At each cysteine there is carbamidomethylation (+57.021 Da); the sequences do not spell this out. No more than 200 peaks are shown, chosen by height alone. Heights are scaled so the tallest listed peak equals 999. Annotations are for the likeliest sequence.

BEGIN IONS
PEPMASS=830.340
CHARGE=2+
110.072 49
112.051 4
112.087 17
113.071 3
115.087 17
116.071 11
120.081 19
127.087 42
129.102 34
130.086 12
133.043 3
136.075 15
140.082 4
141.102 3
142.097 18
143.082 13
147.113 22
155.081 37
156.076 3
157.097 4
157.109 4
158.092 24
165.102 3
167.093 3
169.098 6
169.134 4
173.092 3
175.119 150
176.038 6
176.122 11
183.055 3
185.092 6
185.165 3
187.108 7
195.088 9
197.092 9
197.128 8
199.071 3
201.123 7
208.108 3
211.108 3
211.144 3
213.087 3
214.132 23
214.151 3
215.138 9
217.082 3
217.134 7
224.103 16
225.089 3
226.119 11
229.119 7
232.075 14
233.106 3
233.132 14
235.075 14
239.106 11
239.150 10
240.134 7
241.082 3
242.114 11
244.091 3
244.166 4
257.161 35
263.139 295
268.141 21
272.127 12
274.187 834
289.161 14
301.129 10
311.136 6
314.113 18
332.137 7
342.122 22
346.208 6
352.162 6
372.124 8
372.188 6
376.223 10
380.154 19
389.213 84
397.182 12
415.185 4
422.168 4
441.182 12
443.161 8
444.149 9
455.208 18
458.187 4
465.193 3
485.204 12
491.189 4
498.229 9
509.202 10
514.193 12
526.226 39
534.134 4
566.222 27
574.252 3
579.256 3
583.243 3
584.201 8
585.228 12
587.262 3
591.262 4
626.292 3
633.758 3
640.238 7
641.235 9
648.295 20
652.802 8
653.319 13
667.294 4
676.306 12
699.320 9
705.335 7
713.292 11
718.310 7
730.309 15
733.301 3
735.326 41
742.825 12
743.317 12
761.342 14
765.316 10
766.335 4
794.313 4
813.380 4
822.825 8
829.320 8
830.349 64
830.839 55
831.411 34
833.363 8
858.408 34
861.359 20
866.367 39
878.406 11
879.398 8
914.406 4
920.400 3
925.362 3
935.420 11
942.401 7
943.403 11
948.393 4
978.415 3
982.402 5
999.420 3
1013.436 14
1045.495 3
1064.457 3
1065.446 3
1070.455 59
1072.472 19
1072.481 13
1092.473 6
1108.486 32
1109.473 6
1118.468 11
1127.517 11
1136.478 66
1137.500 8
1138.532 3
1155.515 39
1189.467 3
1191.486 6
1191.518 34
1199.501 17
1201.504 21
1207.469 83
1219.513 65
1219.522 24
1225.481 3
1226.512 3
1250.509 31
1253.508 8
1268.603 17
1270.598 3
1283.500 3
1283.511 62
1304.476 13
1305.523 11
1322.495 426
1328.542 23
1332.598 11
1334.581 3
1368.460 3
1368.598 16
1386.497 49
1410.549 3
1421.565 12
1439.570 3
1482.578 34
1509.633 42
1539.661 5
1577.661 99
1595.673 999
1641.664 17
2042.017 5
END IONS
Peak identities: y(1) = 175.119 | y(2) = 274.187 | y(3) = 389.213 | y(6) = 648.295 | y(7) = 735.326 | y(8) = 866.367 | y(9) = 1013.436 | y(10) = 1070.455 | y(11) = 1199.501 | y(12) = 1328.542 | y(13)^2 = 742.825 | b(1) = 176.038 | b(2) = 332.137 | b(6) = 794.313 | b(7) = 925.362 | b(12) = 1386.497 | y(1)-H2O = 157.109 | y(1)-NH3 = 158.092 | y(2)-NH3 = 257.161 | y(3)-NH3 = 372.188 | y(5)-NH3 = 574.252 | b(2)-CH4SO = 268.141 | b(3)-CH4SO = 397.182 | b(4)-CH4SO = 526.226 | b(5)-CH4SO = 583.243 | b(7)-CH4SO = 861.359 | b(8)-CH4SO = 948.393 | b(11)-CH4SO = 1207.469 | b(12)-CH4SO = 1322.495 | b(13)-CH4SO = 1421.565 | immonium R-NH3 = 112.087 | immonium F = 120.081 | y(1)+i = 176.122
Candidate peptides:
1) [+27.9949]-M[+15.9949]REEGFMSGSDDVR | very likely
PTMs: formylation on the N-terminus and oxidation on M1
Calculated monoisotopic mass: 1658.6665 Da
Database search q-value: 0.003
Observed mass: 1658.665 Da

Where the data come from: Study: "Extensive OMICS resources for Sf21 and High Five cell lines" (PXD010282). Species listed for the study: Spodoptera frugiperda and Trichoplusia ni. Experimental condition: strain: Sf21; material: cells; extract: tryptic peptides, high pH reversed-phase prefractionated; method: MaxQuant Andromeda peak list, HCD FTMS. Cleavage enzyme: trypsin. Multiply charged fragments may be listed at their singly charged m/z, since the data were charge-deconvoluted.